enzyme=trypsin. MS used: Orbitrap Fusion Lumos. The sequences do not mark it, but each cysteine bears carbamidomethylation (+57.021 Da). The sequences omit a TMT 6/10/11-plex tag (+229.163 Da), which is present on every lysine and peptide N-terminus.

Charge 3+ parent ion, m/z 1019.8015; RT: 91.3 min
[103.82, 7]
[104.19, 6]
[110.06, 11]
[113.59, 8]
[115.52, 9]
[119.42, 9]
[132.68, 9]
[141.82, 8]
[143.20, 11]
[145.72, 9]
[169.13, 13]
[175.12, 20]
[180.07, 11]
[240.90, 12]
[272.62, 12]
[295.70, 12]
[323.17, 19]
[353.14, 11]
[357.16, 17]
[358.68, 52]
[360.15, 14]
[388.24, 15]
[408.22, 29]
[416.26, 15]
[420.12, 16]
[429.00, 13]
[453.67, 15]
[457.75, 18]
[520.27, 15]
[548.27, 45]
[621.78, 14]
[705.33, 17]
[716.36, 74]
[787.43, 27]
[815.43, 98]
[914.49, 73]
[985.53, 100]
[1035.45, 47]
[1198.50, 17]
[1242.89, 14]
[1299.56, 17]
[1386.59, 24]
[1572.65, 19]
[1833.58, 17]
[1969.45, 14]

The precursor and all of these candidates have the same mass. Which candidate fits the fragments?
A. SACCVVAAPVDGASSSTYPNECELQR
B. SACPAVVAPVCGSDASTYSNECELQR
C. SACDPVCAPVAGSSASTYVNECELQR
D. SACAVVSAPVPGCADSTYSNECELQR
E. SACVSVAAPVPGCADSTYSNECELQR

The answer is B. Matched b and y ion counts: 5 for A, 14 for B, 5 for C, 10 for D and 10 for E.

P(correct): 99%
Fragment ions: 175.12: y1, 357.16: int PVC, 388.24: b2, 416.26: y3, 420.12: int CGSD, 520.27: a3, 548.27: b3, 705.33: y5, 716.36: b5, 787.43: a6, 815.43: b6, 914.49: b7, 985.53: b8, 1035.45: y8, 1198.50: y9, 1299.56: y10, 1386.59: y11, 1572.65: y13